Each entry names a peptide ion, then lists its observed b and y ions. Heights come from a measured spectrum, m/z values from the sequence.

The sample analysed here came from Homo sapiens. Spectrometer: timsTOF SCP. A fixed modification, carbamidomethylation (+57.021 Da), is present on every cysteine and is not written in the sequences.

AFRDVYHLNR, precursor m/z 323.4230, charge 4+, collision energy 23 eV
270.156, 541 <y4 2+>
289.162, 551 <y2>
402.246, 1000 <y3>
539.305, 377 <y4>
702.368, 633 <y5>
801.437, 500 <y6>

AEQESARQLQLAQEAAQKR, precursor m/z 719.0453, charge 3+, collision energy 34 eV
287.177, 326 <y5 2+>
303.214, 246 <y2>
351.698, 1000 <y6 2+>
450.712, 478 <b8 2+>
507.788, 797 <y9 2+>
571.283, 558 <b10 2+>
702.389, 341 <y6>
830.448, 384 <y7>
901.485, 312 <y8>
978.024, 355 <y17 2+>
1014.569, 217 <y9>

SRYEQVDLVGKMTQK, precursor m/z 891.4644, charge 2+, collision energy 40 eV
507.260, 1000 <y4>
635.354, 603 <y5>
664.305, 698 <b5>
692.376, 698 <y6>
763.373, 508 <b6>
878.400, 651 <b7>
1090.553, 667 <b9>
1406.710, 730 <b12>